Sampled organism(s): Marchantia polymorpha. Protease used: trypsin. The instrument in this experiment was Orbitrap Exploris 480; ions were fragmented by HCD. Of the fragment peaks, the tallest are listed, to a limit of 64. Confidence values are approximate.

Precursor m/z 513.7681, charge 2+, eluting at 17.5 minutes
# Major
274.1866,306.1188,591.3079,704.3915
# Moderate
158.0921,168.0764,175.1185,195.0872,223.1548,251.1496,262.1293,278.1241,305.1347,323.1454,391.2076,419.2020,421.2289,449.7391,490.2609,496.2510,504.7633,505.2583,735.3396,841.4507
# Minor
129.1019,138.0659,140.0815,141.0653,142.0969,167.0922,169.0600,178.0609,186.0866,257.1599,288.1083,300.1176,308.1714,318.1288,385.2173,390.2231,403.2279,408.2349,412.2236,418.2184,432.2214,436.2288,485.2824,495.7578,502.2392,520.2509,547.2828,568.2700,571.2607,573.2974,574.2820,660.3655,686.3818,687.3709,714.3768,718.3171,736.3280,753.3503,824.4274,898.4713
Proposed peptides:
1. QGHITSEVR: 0.99
PTMs: none
Monoisotopic mass: 1025.5254 Da
Mass error: -3.7 ppm
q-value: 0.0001
Order taken from the database: none
Explained peaks: 591.3079 [y5+], 704.3915 [y6+], 306.1188 [b3-NH3+], 274.1866 [y2+], 504.7633 [parent-H2O++], 505.2583 [parent-NH3++], 421.2289 [y7++], 841.4507 [y7+], 175.1185 [y1+], 168.0764 [b2-H2O+], 323.1454 [b3+], 490.2609 [y4+], 223.1548 [internal HI-CO], 305.1347 [b3-H2O+], 251.1496 [internal HI], 195.0872 [internal GH], 419.2020 [b4-NH3+], 449.7391 [y8++], 158.0921 [a2+], 735.3396 [b7-H2O+], 898.4713 [y8+], 257.1599 [y2-NH3+], 573.2974 [y5-H2O+], 686.3818 [y6-H2O+], 385.2173 [y3-H2O+], 520.2509 [b5-NH3+], 308.1714 [internal GHI], 418.2184 [b4-H2O+], 408.2349 [a4+], 574.2820 [y5-NH3+], 412.2236 [y7-H2O++], 169.0600 [b2-NH3+], 403.2279 [y3+], 436.2288 [b4+], 824.4274 [y7-NH3+], 167.0922 [internal GH-CO], 736.3280 [b7-NH3+], 186.0866 [b2+], 687.3709 [y6-NH3+], 753.3503 [b7+], 318.1288 [internal TSE], 300.1176 [internal TSE-H2O]